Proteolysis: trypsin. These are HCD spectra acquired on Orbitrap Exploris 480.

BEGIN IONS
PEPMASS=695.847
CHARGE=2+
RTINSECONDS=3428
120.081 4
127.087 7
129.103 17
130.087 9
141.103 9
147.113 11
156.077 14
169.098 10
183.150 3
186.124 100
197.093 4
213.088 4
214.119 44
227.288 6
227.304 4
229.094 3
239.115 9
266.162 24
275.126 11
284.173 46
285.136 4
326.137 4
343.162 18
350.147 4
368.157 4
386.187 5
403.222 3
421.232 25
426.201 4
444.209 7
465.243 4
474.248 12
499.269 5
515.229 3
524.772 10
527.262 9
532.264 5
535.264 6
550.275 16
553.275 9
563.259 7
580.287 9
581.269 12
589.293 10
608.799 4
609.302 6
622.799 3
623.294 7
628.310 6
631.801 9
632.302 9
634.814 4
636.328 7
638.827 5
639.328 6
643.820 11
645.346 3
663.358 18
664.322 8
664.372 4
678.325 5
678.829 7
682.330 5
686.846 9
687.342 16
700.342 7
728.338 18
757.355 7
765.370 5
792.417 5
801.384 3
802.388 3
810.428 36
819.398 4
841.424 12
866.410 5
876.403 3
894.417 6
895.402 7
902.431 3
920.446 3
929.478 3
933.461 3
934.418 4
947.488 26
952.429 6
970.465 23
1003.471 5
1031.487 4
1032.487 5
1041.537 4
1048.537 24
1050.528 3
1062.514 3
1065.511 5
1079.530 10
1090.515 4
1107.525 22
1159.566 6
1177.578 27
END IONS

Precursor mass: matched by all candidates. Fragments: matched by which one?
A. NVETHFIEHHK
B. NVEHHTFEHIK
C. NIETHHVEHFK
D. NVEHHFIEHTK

It's A: NVETHFIEHHK.

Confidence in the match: very strong
Explained peaks: 147.113: y1; 284.173: y2; 421.232: y3; 550.275: y4; 663.358: y5; 810.428: y6; 947.488: y7; 474.248: y7++; 1048.537: y8; 524.772: y8++; 1177.578: y9; 589.293: y9++; 638.827: y10++; 214.119: b2; 343.162: b3; 444.209: b4; 581.269: b5; 728.338: b6; 841.424: b7; 970.465: b8; 1107.525: b9; 622.799: b10++; 129.103: y1-H2O; 130.087: y1-NH3; 266.162: y2-H2O; 403.222: y3-H2O; 532.264: y4-H2O; 645.346: y5-H2O; 792.417: y6-H2O; 929.478: y7-H2O; 465.243: y7-H2O++; 1159.566: y9-H2O; 580.287: y9-H2O++; 197.093: b2-NH3; 326.137: b3-NH3; 426.201: b4-H2O; 563.259: b5-H2O; 186.124: a2; 553.275: a5; 700.342: a6; 1079.530: a9; 686.846: p-H2O++; 687.342: p-NH3++; 239.115: internal TH; 275.126: internal HH; 285.136: internal HF; 350.147: internal ETH-H2O; 368.157: internal ETH; 499.269: internal THFI; 515.229: internal ETHF; 527.262: internal HFIE; 120.081: Imm-F; 639.328: y10++ M+1